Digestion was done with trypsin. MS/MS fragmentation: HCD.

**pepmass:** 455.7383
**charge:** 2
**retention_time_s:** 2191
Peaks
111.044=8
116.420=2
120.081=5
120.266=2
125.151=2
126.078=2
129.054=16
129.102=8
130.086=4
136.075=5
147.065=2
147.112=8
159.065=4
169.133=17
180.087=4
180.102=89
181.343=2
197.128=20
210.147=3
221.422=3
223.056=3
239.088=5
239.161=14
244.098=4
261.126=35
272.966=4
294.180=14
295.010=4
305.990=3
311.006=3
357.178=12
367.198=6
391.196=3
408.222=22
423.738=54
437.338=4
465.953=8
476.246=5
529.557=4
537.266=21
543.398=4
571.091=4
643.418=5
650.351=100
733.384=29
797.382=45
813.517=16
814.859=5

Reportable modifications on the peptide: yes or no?
Yes: oxidation on M2.

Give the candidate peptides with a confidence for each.
LM[+15.9949]LENFK (99%)

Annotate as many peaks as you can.
y1 147.112
y2 294.180
y3 408.222
y4 537.266
y5 650.351
y6 797.382
b2 261.126
y1-18 129.102
y1-17 130.086
y3-17 391.196
y6-64 733.384
b2-64 197.128
p-64^2+ 423.738
internal LEN 357.178
Imm-F 120.081

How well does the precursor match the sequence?
Against the calculated m/z of 455.7388, the error is -1.0 ppm.